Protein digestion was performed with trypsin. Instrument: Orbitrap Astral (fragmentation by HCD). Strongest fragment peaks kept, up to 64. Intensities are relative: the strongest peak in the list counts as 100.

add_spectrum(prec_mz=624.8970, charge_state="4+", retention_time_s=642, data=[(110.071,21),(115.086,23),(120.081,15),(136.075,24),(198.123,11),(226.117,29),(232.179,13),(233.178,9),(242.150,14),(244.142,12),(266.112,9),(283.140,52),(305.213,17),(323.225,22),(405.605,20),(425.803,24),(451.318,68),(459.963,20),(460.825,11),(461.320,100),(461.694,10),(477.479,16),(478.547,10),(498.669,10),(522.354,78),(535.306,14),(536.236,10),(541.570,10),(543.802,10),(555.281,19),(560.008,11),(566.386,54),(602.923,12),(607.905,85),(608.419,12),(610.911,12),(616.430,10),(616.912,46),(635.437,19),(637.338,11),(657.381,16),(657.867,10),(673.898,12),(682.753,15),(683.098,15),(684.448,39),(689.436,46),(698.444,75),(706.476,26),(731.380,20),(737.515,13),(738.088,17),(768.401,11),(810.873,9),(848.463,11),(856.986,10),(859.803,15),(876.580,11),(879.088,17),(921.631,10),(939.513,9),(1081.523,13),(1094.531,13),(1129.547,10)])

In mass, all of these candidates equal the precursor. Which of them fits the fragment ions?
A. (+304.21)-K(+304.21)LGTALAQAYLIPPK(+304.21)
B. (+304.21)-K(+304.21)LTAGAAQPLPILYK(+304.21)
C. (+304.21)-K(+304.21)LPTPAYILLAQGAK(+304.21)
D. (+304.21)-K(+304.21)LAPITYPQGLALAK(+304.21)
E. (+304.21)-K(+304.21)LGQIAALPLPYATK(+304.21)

Selected: D, (+304.21)-K(+304.21)LAPITYPQGLALAK(+304.21).

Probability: 99%
Explained peaks:
imm. Y	136.075
internal PQ-CO	198.123
internal PQ	226.117
internal GLA	242.150
internal PQG	283.140
cleaved tag	305.213
b2++	425.803
y1	451.318
b3++	461.320
y2	522.354
b5++	566.386
b6-H2O++	607.905
b6++	616.912
y3	635.437
b7-H2O++	689.436
b7++	698.444
y4	706.476
b1	737.515
y6	876.580
b3	921.631